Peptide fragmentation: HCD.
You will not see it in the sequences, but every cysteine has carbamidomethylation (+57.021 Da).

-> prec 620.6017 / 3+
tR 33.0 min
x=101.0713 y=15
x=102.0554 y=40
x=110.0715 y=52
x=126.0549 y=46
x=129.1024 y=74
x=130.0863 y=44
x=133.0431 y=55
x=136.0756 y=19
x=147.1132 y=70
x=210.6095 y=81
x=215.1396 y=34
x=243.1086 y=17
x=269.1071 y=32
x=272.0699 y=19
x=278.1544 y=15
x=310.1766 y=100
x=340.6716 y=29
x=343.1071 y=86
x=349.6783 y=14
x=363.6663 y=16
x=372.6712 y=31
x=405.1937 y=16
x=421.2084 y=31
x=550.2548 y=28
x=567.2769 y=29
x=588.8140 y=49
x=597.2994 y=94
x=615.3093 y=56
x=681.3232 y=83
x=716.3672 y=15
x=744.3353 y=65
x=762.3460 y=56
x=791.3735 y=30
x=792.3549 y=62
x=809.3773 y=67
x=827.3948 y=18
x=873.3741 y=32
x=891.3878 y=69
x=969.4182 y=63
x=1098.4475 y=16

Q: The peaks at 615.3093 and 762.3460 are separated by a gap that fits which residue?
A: Here the gap is 147.0367, a match for methionine (M) with oxidation with its residue mass of 147.0354.

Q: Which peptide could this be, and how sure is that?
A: ELRSEM[Oxidation]ECQNQEYK [0.99]

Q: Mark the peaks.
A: 310.1766 is y2 | 597.2994 is b5-18 | 681.3232 is y5 | 129.1024 is y1-18 | 147.1132 is y1 | 891.3878 is b7 | 809.3773 is y6 | 744.3353 is b6-18 | 969.4182 is y7 | 792.3549 is y6-17 | 615.3093 is b5 | 762.3460 is b6 | 133.0431 is immonium C(cam) | 130.0863 is y1-17 | 102.0554 is a1 | 215.1396 is a2 | 873.3741 is b7-18 | 372.6712 is b6-18^2 | 421.2084 is y3-18 | 791.3735 is y6-18 | 567.2769 is y4 | 550.2548 is y4-17 | 136.0756 is immonium Y | 827.3948 is b7-64 | 243.1086 is QN internal | 405.1937 is y6^2 | 1098.4475 is y8 | 101.0713 is immonium Q

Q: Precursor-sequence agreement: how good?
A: The calculated m/z is 620.6015, so the error is +0.4 ppm.

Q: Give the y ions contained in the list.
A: y1, y2, y4, y5, y6, y7 and y8.

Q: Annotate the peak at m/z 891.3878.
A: The ion b7 gives the peak at m/z 891.3878; it corresponds to the first 7 residues (ELRSEME), charge 1+.

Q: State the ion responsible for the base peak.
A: You are looking at y2 at m/z 310.1766, which corresponds to the last 2 residues (YK), charge 1+.